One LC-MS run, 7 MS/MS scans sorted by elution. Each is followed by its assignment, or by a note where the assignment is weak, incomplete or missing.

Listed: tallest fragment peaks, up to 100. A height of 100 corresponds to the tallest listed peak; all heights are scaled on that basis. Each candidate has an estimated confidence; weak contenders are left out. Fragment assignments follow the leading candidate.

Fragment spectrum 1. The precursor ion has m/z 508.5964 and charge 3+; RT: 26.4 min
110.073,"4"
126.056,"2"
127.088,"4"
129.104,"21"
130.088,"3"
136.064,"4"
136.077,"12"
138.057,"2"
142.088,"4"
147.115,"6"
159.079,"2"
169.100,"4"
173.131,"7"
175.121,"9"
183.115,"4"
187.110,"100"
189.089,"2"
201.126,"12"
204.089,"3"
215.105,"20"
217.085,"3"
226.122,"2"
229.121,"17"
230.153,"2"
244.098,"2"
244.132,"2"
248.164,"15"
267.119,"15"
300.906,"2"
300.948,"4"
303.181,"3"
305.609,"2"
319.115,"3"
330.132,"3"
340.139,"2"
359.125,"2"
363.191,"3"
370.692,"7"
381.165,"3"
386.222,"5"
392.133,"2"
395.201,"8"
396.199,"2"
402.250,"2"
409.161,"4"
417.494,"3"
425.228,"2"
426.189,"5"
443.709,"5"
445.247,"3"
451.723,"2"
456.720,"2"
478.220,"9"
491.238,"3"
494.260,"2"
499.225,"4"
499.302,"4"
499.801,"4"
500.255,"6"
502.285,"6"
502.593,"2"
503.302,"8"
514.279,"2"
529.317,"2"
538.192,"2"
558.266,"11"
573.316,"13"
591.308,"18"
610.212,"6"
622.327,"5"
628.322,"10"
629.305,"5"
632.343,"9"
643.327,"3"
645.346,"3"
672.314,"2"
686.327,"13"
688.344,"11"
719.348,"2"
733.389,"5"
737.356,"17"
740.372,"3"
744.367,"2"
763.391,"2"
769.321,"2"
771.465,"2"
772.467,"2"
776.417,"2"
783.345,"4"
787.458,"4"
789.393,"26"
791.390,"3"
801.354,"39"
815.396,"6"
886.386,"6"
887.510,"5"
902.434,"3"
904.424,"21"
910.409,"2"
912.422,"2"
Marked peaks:
| m/z | ion |
|---|---|
| 136.077 | imm Y |
| 628.322 | b6 |
| 175.121 | y1 |
| 632.343 | y5 |
| 503.302 | y4 |
| 733.389 | y6 |
| 303.181 | y2 |
| 791.390 | b7 |
| 396.199 | b7^2+ |
| 763.391 | a7 |
| 402.250 | y3 |
| 514.279 | b5 |
| 502.593 | prec-H2O^3+ |
Likeliest peptide: RQATGNYTETVQR (probable)
Intensity explained: 10% | Observed mass: 1522.767 Da | Order not fixed by the main ion series: R1-G5
Likely also present: DVDGAYM[+15.9949]TK (2+), giving y1 147.115, b2 215.105, y2 248.164, b3 330.132, y3 395.201, y4 558.266, y5 629.305, y6 686.327, y7 801.354

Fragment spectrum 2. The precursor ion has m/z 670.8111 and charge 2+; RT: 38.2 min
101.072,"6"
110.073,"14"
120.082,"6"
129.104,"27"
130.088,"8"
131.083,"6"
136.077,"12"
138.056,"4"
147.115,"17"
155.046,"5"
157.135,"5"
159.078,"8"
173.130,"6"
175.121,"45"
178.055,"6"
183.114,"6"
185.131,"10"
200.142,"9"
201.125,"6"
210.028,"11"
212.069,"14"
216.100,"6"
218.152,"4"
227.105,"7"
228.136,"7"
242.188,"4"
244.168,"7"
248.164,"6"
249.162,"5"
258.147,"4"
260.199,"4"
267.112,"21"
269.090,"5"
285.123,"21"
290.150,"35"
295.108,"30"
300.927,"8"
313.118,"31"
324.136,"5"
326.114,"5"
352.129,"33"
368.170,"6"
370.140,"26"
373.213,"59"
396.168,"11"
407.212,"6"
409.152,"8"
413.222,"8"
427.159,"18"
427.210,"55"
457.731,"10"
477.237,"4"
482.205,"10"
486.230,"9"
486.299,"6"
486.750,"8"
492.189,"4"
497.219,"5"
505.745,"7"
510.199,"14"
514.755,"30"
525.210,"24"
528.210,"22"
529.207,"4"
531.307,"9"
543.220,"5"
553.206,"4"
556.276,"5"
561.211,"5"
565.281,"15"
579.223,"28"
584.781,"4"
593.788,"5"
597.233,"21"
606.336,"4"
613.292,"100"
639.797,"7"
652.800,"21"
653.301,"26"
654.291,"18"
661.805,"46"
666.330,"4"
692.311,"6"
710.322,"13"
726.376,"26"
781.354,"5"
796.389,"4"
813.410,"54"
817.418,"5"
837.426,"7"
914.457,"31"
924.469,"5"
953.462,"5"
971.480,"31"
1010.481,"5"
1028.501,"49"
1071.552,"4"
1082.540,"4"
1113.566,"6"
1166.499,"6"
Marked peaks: no ion series assigned
Likeliest peptide: not identified
Observed mass: 1339.608 Da

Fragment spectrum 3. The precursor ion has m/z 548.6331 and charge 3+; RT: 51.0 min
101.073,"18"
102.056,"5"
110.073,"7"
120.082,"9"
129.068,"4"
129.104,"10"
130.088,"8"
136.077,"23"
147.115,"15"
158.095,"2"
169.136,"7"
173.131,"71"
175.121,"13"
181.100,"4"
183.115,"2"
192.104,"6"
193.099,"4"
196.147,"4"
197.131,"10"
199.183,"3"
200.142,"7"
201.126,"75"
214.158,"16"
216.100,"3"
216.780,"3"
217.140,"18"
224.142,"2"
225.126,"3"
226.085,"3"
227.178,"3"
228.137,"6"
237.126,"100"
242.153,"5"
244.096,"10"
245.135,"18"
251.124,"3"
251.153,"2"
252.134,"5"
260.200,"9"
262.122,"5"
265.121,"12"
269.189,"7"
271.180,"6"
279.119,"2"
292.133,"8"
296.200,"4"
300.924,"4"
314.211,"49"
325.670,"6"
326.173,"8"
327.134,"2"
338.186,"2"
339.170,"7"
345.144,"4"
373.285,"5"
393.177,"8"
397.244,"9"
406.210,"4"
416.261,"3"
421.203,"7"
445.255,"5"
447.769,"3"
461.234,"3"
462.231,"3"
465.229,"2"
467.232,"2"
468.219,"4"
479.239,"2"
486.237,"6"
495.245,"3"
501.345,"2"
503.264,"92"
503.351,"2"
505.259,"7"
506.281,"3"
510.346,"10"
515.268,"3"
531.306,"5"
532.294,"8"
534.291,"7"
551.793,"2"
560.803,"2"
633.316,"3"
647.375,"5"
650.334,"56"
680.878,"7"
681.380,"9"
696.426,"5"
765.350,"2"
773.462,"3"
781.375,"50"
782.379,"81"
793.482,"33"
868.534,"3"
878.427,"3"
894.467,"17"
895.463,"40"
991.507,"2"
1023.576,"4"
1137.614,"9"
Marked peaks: no ion series assigned
Likeliest peptide: not identified
Observed mass: 1642.877 Da

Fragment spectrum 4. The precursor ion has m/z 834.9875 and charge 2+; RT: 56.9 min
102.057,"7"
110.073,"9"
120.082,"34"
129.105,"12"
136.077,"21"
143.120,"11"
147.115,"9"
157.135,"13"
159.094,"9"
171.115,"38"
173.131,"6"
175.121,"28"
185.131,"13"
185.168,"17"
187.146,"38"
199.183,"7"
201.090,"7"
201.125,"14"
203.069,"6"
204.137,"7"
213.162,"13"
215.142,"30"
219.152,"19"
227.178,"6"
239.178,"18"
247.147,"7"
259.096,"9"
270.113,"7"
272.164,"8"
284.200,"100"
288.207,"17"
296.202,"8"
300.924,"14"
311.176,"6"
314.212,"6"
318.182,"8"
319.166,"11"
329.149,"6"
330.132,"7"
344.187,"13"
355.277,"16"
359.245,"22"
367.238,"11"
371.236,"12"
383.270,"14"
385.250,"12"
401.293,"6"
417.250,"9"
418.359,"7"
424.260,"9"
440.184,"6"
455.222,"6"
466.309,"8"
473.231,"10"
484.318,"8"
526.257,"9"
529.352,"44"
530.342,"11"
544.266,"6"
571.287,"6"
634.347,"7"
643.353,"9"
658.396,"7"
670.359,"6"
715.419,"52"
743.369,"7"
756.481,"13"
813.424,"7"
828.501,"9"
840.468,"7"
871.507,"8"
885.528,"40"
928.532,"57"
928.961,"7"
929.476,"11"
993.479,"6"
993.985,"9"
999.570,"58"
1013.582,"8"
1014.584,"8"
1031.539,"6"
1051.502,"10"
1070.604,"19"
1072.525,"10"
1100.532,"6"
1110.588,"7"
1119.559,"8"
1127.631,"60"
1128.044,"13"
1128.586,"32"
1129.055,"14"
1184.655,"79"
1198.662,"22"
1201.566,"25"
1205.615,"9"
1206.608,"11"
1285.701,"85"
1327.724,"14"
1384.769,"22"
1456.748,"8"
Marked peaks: no ion series assigned
Likeliest peptide: no confident match
Observed mass: 1667.960 Da

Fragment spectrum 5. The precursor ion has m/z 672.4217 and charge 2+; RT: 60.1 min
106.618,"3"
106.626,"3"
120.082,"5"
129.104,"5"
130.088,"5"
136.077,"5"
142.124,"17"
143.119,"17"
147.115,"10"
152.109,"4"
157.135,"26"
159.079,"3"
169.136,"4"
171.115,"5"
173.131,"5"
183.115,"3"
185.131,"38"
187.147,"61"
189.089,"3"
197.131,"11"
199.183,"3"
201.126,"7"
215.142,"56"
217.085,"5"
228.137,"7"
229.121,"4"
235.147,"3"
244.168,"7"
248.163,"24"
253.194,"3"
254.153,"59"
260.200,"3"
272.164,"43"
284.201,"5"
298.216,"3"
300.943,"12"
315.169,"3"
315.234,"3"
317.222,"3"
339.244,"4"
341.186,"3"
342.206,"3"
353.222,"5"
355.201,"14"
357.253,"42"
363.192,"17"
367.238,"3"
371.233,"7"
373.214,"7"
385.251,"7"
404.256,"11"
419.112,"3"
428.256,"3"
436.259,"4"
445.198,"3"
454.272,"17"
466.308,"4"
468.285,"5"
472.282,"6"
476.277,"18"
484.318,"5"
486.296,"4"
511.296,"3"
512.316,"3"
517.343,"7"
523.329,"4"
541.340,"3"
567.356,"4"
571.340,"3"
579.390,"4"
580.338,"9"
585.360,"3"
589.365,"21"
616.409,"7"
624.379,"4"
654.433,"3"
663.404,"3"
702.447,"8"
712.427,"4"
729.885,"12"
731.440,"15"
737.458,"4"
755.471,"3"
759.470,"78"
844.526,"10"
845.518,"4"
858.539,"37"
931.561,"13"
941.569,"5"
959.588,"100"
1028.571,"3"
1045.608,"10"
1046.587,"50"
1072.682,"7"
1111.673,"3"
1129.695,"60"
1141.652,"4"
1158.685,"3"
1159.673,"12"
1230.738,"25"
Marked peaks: no ion series assigned
Likeliest peptide: no confident match
Observed mass: 1342.829 Da

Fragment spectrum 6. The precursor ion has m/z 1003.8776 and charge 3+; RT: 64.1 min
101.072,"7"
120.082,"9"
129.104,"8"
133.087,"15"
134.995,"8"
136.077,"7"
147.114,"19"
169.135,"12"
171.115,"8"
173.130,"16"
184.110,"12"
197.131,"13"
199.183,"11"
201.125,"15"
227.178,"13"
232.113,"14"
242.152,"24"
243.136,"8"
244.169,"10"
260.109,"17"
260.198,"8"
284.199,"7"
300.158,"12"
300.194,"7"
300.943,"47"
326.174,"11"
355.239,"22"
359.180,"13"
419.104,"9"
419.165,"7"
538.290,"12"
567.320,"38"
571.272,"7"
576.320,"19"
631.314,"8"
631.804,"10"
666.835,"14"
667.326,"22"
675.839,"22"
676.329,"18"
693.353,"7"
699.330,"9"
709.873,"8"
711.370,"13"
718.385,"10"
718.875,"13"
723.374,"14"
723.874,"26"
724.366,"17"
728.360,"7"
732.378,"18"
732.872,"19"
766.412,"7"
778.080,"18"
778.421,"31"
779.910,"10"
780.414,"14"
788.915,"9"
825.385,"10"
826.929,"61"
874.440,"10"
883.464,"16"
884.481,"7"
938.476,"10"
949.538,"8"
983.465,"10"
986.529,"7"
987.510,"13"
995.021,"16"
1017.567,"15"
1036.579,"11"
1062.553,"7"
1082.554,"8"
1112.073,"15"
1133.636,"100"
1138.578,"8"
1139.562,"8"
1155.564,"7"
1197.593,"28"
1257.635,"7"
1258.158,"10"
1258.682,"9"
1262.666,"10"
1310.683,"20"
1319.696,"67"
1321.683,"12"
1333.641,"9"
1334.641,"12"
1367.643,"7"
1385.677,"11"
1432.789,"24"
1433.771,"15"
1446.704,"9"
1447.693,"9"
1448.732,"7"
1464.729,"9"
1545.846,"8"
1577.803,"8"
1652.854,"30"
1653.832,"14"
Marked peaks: no ion series assigned
Likeliest peptide: none found
Observed mass: 3008.611 Da

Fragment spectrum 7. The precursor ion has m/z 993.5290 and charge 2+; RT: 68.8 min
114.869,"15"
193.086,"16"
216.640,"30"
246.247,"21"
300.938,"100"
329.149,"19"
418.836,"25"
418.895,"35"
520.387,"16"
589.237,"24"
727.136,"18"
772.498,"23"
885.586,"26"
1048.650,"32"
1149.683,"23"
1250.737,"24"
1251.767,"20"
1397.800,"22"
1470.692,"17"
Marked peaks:
| m/z | ion |
|---|---|
| 1048.650 | y10 |
| 885.586 | y9 |
| 589.237 | b6 |
| 1250.737 | y12 |
| 1149.683 | y11 |
| 772.498 | y8 |
| 1397.800 | y13 |
| 329.149 | b4 |
Likeliest peptide: VGGDMEFTTYITVAAGILK (probable)
Intensity explained: 38% | Protein match: Aminopeptidase (KII88_07135, A0AB35G084) | Observed mass: 1985.043 Da | Order not fixed by the main ion series: V1-D4, M5-E6, T12-K19

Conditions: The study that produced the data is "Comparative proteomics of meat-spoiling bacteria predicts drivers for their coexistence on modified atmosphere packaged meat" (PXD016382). The sample: material: bacterial cells; medium: meat simulation medium; time: exponential growth phase. Peptides were generated by digestion with trypsin. Acquisition: HCD on Q Exactive HF-X.